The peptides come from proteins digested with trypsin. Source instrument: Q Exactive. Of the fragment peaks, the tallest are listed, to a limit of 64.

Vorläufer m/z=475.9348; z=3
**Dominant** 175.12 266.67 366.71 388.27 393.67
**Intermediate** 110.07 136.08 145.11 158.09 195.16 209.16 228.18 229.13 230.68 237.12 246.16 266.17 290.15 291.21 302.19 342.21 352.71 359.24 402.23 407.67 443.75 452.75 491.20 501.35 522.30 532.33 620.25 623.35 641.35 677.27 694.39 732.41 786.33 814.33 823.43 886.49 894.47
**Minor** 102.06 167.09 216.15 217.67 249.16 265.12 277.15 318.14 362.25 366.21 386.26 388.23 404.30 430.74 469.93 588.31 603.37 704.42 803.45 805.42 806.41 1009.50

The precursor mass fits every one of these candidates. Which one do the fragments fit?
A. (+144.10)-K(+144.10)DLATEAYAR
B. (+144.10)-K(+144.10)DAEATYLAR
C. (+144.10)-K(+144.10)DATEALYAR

Best fit: B
Matching the b and y ions to the spectrum gives 7 for A, 19 for B and 14 for C.

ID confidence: 99%
Matched peaks:
266.67  b2 2+
366.71  b4 2+
175.12  y1
136.08  imm Y
694.39  y6
522.30  y4
623.35  y5
302.19  b3 2+
359.24  y3
402.23  b5 2+
443.75  b6-H2O 2+
145.11  intact tag
894.47  y8
246.16  y2
732.41  b4
532.33  b2
823.43  y7
158.09  y1-NH3
229.13  y2-NH3
209.16  b1 2+
452.75  b6 2+
237.12  internal TY-CO
886.49  b6-H2O
342.21  y3-NH3
265.12  internal TY
469.93  precursor-H2O 3+
603.37  b3
803.45  b5
806.41  y7-NH3
249.16  internal YL-CO
1009.50  y9
805.42  y7-H2O
102.06  imm E
277.15  internal YL